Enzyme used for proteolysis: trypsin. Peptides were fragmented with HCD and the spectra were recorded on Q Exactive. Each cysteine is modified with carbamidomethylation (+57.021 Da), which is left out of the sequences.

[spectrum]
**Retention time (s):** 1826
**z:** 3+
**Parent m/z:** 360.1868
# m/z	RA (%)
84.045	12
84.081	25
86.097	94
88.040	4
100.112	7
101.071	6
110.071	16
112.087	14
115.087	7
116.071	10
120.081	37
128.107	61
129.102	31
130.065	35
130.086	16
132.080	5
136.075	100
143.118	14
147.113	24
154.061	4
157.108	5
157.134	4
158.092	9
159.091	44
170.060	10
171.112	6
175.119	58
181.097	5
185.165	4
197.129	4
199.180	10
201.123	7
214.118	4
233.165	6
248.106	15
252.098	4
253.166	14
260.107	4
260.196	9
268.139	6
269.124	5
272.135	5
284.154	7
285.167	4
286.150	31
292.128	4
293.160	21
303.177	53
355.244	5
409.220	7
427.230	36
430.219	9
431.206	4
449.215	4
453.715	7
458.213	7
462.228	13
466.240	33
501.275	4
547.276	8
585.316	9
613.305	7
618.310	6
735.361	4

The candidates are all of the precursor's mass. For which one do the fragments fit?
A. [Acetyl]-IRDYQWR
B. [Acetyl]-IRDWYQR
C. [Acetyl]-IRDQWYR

Candidate B, [Acetyl]-IRDWYQR. Matched b and y ions: 4 for A, 7 for B and 4 for C.

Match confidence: probable, 90%
Peak assignments: 136.075 -> Imm-Y; 86.097 -> Imm-L/I; 128.107 -> a1+; 175.119 -> y1+; 303.177 -> y2+; 159.091 -> Imm-W; 427.230 -> b3+; 466.240 -> y3+; 286.150 -> y2-NH3+; 112.087 -> Imm-R-NH3; 462.228 -> y6++; 84.045 -> Imm-Q-NH3; 585.316 -> a4+; 158.092 -> y1-NH3+; 453.715 -> y6-NH3++; 409.220 -> b3-H2O+; 458.213 -> int(RDW); 613.305 -> b4+; 101.071 -> Imm-Q; 157.108 -> y1-H2O+; 272.135 -> int(RD); 285.167 -> y2-H2O+; 214.118 -> b3++; 292.128 -> int(YQ); 88.040 -> Imm-D; 449.215 -> y3-NH3+